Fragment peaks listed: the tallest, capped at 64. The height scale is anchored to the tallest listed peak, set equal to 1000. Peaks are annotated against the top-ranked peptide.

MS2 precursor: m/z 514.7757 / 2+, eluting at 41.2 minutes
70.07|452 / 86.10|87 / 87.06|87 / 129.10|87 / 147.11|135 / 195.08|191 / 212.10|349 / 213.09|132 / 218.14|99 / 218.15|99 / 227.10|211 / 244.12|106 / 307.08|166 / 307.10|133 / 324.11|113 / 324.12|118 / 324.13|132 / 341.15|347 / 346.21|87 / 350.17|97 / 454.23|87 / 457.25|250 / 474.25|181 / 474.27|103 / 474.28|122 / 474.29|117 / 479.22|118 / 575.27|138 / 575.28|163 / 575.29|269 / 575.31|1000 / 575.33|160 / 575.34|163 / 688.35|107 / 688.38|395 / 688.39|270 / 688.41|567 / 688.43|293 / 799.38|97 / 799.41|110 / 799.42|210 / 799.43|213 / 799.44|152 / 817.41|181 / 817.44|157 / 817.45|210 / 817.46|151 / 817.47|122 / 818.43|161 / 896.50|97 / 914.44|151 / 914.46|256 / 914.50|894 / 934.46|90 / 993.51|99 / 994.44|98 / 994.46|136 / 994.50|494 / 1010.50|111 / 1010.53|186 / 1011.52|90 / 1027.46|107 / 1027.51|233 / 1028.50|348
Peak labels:
y1 +K 147.11
y2 +A 218.15
y3 +Q 346.21
y4 +Q 474.27
y5 +T 575.31
y6 +I 688.41
y7 +E 817.44
y8 +P 914.50
b2 +NP 212.10
b3 +E 341.15
b4 +I 454.23
y1-H2O 129.10
y4-NH3 457.25
y7-H2O 799.43
y8-H2O 896.50
b2-NH3 195.08
b3-NH3 324.12
a1 87.06
internal PE 227.10
immonium P 70.07
immonium L/I 86.10
Match: NPEITQQAK - almost certain, 99%
Mods: none
Elemental formula: C43H73N13O16
Calculated mass: 1027.5298 Da
Precursor mass error: +6.8 ppm
Bond coverage: 8 of 8
Protein: NAD(P)-binding domain-containing protein (Lreu_1875, A5VMN8)
Position in protein: 77-85
Neutral mass: 1027.537 Da
Residues the ladder does not order: none

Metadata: The study characterizes membrane vesicles shed by Lactobacillus species and compares the protein content of purified vesicles with that of the producing cell pellets. Vesicles and pellets were harvested at 60 h from anaerobic MRS cultures in biological triplicate and analysed by shotgun proteomics. Conditions of this sample: organism: Lactobacillus reuteri; strain: ATCC 23272; material: cell pellet; time: 60 h growth; medium: MRS broth, anaerobic. Digestion protease: trypsin. These spectra were measured on TripleTOF 5600.